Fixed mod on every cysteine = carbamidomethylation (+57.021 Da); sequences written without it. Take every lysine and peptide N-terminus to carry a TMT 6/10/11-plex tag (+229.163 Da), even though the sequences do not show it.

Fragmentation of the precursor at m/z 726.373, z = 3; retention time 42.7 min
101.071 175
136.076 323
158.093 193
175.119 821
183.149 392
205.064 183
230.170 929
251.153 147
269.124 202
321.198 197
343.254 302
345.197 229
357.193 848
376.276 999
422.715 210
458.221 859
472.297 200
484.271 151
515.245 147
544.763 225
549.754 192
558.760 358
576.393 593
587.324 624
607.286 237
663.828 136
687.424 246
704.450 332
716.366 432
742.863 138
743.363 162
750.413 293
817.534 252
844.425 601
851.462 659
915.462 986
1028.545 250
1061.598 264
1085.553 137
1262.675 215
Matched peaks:
- 175.119: y1
- 750.413: y6
- 851.462: y7
- 1061.598: y9
- 1262.675: y12
- 345.197: b1
- 251.153: b2++
- 357.193: b4++
- 458.221: b6++
- 515.245: b8++
- 558.760: b9++
- 607.286: b10++
- 663.828: b11++
- 742.863: b13++
- 158.093: y1-NH3
- 484.271: b2-NH3
- 549.754: b9-H2O++
- 136.076: imm. Y
- 230.170: cleaved tag
- 743.363: b13++ isotope
Top candidate: DRPDSDGGSPITGYLIER
Assignment confidence: very strong, 99%
Modifications: only the fixed ones
Chemical formula: C90[13C]4H150N25[15N]O33
Calculated monoisotopic mass: 2176.0963 Da
Explained intensity: 49%
Bonds covered: 11 of 17
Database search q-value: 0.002
Source protein: Titin (Ttn, A2ASS6)
Location: 20902-20919
Species: Mus musculus
Precursor neutral mass: 2176.097 Da

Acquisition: Sample: Mus musculus. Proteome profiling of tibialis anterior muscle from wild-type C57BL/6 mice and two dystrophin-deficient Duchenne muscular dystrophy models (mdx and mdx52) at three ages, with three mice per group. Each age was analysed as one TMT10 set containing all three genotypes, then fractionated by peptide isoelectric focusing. Recorded for this sample: strain: C57BL/6 background; material: tibialis anterior muscle; health: mixed: healthy and Duchenne muscular dystrophy models; time: 80 weeks of age; multiplexed genotypes: wild type, mdx, mdx52 (3 mice each); fraction: IEF fraction 24. The peptides come from proteins digested with trypsin. Instrument used: Q Exactive. Fragmentation used: HCD.